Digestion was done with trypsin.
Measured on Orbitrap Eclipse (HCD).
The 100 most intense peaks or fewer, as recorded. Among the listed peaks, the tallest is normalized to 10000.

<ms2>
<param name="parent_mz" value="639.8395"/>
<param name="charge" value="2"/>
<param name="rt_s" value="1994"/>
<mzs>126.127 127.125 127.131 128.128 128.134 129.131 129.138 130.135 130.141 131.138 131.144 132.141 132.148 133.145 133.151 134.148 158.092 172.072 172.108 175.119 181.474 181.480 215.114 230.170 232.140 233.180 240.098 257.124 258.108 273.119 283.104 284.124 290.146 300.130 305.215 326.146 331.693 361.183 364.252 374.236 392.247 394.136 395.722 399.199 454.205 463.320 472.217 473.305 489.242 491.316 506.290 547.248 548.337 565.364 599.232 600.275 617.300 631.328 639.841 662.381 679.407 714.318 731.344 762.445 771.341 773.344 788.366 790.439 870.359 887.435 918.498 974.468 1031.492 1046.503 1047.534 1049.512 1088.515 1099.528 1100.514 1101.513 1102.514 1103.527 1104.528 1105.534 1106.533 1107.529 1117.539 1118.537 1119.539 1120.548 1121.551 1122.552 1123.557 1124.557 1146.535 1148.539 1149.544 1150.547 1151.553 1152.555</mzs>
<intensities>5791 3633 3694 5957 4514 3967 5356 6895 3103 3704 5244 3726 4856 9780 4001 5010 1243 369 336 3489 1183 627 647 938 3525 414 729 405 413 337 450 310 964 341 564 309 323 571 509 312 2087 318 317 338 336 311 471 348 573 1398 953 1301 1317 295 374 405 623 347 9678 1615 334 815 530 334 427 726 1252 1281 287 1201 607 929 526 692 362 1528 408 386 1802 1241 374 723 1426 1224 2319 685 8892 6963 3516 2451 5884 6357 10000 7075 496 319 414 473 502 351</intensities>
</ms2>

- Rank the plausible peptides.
  (tmtpro)-SVGNQQEGR, almost certain

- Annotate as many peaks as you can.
  126.13 tag reporter | 127.13 tag reporter | 127.13 tag reporter | 128.13 tag reporter | 128.13 tag reporter | 129.13 tag reporter | 129.14 tag reporter | 130.14 tag reporter | 130.14 tag reporter | 131.14 tag reporter | 131.14 tag reporter | 132.14 tag reporter | 132.15 tag reporter | 133.15 tag reporter | 133.15 tag reporter | 134.15 tag reporter | 158.09 y1-NH3 | 175.12 y1 | 215.11 y2-NH3 | 232.14 y2 | 300.13 internal GNQ | 305.22 tag ion | 361.18 y3 | 364.25 a1 | 392.25 b1 | 399.20 internal VGNQ | 463.32 a2 | 472.22 y4-NH3 | 473.31 b2-H2O | 489.24 y4 | 491.32 b2 | 548.34 b3 | 600.28 y5-NH3 | 617.30 y5 | 631.33 p-NH3^2+ | 639.84 p^2+ | 662.38 b4 | 714.32 y6-NH3 | 731.34 y6 | 762.45 a5 | 771.34 y7-NH3 | 788.37 y7 | 790.44 b5 | 887.44 y8 | 918.50 b6 | 1047.53 b7

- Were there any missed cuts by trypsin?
  No site was missed.

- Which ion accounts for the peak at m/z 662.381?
  m/z 662.381 is b4: the first 4 residues (SVGN), charge 1+.

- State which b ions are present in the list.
  b1, b2, b3, b4, b5, b6 and b7.